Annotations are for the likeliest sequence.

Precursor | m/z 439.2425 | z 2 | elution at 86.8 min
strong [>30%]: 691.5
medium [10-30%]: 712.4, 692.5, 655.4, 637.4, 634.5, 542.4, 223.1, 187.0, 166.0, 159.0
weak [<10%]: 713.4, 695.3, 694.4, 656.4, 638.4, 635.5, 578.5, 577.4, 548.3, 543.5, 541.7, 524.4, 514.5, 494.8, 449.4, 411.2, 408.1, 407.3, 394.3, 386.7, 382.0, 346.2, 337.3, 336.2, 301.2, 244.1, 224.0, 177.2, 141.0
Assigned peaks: {"166.0": "y1 +F", "223.1": "y2 +G", "336.2": "y3 +L", "449.4": "y4 +I", "577.4": "y5 +K", "634.5": "y6 +G", "691.5": "y7 +G", "187.0": "b2 +DA", "244.1": "b3 +G", "301.2": "b4 +G", "542.4": "b6 +KI", "655.4": "b7 +L", "712.4": "b8 +G", "411.2": "b5-H2O", "524.4": "b6-H2O", "637.4": "b7-H2O", "694.4": "b8-H2O", "159.0": "a2", "543.5": "b6 isotope", "578.5": "y5 isotope", "635.5": "y6 isotope", "656.4": "b7 isotope", "692.5": "y7 isotope", "713.4": "b8 isotope"}
Best candidate: DAGGKILGF - 0.99
Mods: none | Matched intensity: 89% | Backbone bonds with an ion: 7 of 8 | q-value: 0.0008 | Cleavage: one end was not made by the enzyme | Residues the ladder does not order: D1-A2

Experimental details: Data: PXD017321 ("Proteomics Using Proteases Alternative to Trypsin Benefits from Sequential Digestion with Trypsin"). Sample organism: Schizosaccharomyces pombe OY26. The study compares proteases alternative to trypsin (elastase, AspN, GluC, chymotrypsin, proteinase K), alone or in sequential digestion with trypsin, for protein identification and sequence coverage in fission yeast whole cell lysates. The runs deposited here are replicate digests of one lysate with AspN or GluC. For digestion, Asp-N was used. Acquired on LTQ Orbitrap Elite with CID. MS2 resolution: low (0.5 m/z tolerance).